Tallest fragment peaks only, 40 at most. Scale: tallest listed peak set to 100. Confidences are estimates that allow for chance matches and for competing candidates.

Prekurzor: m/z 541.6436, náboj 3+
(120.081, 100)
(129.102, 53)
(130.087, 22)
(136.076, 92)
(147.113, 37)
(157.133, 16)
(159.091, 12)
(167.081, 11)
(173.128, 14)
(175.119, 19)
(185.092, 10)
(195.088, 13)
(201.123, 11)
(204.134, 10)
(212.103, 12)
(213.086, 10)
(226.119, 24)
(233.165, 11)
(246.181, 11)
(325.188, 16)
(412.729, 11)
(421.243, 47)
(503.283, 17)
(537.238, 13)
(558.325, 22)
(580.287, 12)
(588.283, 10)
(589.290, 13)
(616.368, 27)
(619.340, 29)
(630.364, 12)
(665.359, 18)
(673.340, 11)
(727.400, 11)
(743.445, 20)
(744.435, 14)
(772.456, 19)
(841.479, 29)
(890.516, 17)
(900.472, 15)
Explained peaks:
147.113 y1 +K
503.283 y5
616.368 y6 +L
841.479 y8 +PQ
421.243 y8++
325.188 b3 +LPN
129.102 y1-H2O
130.087 y1-NH3
727.400 y7-NH3
412.729 y8-NH3++
665.359 b7-H2O
Proposed sequence: LPNISASVPQLN[Deamidated]GAIK
Estimated confidence: 0.85
Alternatives: none of these (0.15)
PTMs: deamidation on N12 | Monoisotopic mass: 1621.9039 Da | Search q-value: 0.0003 | Observed mass: 1621.909 Da

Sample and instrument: Derived from Maribacter sp. MAR_2009_72. Experimental condition: strain: MAR_2009_72 (DSM 29384); material: cells; medium: HaHa_100V with 0.3 g/L casamino acids; treatment: galactose; dose: 2 g/L; time: harvest at OD600 0.25. Cleavage enzyme: trypsin. Spectra were recorded on Q Exactive HF using HCD fragmentation.